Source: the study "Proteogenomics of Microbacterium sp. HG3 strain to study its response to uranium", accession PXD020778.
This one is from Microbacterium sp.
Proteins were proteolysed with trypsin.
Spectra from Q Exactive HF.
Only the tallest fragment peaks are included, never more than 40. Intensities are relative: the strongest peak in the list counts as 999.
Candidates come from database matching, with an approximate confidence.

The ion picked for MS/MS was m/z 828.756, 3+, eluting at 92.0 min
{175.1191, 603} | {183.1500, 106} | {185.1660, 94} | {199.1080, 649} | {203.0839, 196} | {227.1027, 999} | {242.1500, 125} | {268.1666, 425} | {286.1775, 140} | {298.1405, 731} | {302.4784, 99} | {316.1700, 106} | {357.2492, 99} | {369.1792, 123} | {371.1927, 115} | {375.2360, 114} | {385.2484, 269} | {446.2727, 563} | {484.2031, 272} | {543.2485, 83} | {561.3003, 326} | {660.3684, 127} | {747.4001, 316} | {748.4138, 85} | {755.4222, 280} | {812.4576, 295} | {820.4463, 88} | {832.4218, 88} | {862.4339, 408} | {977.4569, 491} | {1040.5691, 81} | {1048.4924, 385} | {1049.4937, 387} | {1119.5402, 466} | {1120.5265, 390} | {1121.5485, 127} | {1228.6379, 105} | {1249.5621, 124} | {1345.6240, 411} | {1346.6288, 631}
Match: ATLVLQEIDGVPEAADDSVDASLR
Confidence in the match: 99%
PTMs: none
Share of listed intensity explained: 80%
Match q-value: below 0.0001
Stretches of unproven order: A1-L3, L5-G10, P12-E13, S22-L23
Interpreted peaks: 175.1191 (y(1)); 375.2360 (y(3)); 446.2727 (y(4)); 561.3003 (y(5)); 660.3684 (y(6)); 747.4001 (y(7)); 862.4339 (y(8)); 977.4569 (y(9)); 1048.4924 (y(10)); 1119.5402 (y(11)); 1345.6240 (y(13)); 286.1775 (b(3)); 385.2484 (b(4)); 1040.5691 (b(10)); 268.1666 (b(3)-H2O); 357.2492 (a(4)); 199.1080 (PE-CO internal); 227.1027 (PE internal); 242.1500 (LQ internal); 298.1405 (PEA internal); 369.1792 (DGVP internal); 371.1927 (LQE internal); 484.2031 (PEAAD internal); 1049.4937 (y(10) iso1); 1346.6288 (y(13) iso1)